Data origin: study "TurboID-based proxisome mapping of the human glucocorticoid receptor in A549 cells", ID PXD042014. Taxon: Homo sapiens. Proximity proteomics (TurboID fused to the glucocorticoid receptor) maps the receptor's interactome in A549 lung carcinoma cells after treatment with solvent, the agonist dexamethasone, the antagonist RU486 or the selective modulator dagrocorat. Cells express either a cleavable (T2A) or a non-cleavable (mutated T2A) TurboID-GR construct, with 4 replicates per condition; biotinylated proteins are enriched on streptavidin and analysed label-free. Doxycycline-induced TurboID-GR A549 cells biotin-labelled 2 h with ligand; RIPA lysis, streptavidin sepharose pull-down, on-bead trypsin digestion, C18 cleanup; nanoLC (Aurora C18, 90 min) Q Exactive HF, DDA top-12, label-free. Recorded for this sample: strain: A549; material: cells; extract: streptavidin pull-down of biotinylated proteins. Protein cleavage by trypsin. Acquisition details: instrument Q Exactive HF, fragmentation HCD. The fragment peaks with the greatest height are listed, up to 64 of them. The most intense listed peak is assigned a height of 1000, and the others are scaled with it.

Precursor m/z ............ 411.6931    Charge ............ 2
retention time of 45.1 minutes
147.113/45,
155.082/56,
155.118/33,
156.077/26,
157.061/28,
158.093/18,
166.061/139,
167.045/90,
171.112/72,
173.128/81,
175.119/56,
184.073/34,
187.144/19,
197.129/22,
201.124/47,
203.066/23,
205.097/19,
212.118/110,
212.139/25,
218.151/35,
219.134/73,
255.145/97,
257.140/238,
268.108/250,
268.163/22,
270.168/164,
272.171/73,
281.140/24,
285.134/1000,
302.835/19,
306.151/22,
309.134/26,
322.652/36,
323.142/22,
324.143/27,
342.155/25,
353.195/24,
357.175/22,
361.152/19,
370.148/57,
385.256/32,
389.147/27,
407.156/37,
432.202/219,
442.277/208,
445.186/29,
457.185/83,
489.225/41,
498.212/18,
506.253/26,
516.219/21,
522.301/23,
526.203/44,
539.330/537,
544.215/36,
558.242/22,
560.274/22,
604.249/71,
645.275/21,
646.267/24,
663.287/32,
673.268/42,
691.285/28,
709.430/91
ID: FHFGDSL 95%
Elemental formula: C39H51N9O11; Error: +1.0 ppm; Share of listed intensity explained: 39%; Cleavages seen: 5 of 6; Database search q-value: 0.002; Protein match: Mitochondrial-processing peptidase subunit beta (PMPCB, O75439); Protein positions: 258-264; Protein's organism: Homo sapiens
Annotated peaks: 201.124 is y(2)-18; 219.134 is y(2); 257.140 is a(2); 285.134 is b(2); 342.155 is HFG internal; 407.156 is FGDS internal; 432.202 is b(3); 457.185 is HFGD internal; 489.225 is b(4); 604.249 is b(5); 663.287 is a(6); 673.268 is b(6)-18; 691.285 is b(6)